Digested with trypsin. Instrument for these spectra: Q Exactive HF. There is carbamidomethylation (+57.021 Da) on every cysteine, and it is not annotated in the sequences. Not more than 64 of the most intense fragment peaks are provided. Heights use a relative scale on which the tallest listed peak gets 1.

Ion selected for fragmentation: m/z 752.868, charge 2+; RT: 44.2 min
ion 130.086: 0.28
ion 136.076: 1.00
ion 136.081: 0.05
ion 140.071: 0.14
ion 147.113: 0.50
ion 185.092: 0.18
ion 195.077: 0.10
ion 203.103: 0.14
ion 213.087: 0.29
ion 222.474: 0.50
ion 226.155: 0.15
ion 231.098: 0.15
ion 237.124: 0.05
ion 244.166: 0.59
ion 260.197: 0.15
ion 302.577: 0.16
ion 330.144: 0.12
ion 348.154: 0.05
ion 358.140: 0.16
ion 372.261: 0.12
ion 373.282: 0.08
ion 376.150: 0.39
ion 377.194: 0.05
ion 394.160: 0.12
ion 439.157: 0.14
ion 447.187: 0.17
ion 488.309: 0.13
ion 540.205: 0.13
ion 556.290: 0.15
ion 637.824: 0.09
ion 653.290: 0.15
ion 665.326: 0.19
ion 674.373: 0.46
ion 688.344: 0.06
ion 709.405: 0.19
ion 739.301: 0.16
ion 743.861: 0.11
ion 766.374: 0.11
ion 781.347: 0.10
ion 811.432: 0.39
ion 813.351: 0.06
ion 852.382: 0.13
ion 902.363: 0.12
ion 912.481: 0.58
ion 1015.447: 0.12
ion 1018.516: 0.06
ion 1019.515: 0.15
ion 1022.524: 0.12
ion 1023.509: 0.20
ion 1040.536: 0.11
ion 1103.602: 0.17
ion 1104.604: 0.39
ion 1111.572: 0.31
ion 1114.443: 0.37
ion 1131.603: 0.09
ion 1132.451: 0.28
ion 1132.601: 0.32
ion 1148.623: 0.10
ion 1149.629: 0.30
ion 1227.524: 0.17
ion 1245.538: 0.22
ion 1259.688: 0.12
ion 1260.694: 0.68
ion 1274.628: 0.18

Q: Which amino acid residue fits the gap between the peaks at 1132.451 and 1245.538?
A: gap=113.087; residue=leucine or isoleucine (L/I); residue mass=113.084

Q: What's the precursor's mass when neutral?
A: Using (m/z − 1.00728) × 2, the mass is 1503.721 Da.

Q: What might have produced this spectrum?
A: ETYAQTHGEDLLK
Reliability: 99%

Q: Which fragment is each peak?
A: 147.113 = y1 +K | 260.197 = y2 +L | 373.282 = y3 +L | 488.309 = y4 +D | 674.373 = y6 +GE | 811.432 = y7 +H | 912.481 = y8 +T | 1040.536 = y9 +Q | 1111.572 = y10 +A | 556.290 = y10^2+ | 1274.628 = y11 +Y | 637.824 = y11^2+ | 688.344 = y12^2+ +T | 231.098 = b2 +ET | 394.160 = b3 +Y | 1132.451 = b10 | 1245.538 = b11 +L | 130.086 = y1-NH3 | 1022.524 = y9-H2O | 1023.509 = y9-NH3 | 213.087 = b2-H2O | 376.150 = b3-H2O | 447.187 = b4-H2O | 813.351 = b7-H2O | 1114.443 = b10-H2O | 1227.524 = b11-H2O | 203.103 = a2 | 743.861 = p-H2O^2+ | 439.157 = int HGED | 136.076 = imm Y
Probably mixed in: YGRPLLGCTIKPK (2+, m/z 751.93): 244.166 = y2 | 372.261 = y3 | 377.194 = b3 | 1018.516 = b9 | 1131.603 = b10 | 1259.688 = b11